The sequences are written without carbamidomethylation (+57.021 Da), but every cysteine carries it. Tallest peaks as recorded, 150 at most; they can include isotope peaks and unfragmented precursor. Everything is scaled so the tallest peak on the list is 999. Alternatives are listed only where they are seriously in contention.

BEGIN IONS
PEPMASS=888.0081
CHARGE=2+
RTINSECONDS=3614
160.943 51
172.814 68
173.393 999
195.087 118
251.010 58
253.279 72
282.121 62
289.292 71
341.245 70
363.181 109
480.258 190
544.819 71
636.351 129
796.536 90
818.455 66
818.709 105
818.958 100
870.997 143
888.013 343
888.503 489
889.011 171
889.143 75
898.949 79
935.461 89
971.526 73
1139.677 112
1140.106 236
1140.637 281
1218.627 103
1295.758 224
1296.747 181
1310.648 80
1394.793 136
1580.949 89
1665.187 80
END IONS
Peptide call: GHSVVGVDIDPILLAAAK
Match probability: 0.90
Mods: none
Theoretical neutral mass: 1773.9989 Da
Intensity explained: 27%
Cleavages seen: 5 of 17
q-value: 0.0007
Protein: Trans-aconitate 2-methyltransferase (tam, A0A0D8FTQ6)
Protein positions: 73-90
Neutral mass: 1774.002 Da
Assignments: b2 = 195.087, b3 = 282.121, b4-H2O = 363.181, b5 = 480.258, b7 = 636.351, y8 = 796.536, prec++ = 888.013, y11 = 1139.677, y13 = 1295.758, y16 = 1580.949

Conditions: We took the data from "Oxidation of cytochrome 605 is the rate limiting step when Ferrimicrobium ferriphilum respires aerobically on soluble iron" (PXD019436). Source species: Ferrimicrobium acidiphilum DSM 19497. The sample: run type: fraction series; strain: DSM 19497; material: cells; fraction: basic reverse phase fraction 12. The enzyme used for digestion was trypsin. Acquisition: HCD on Orbitrap Fusion.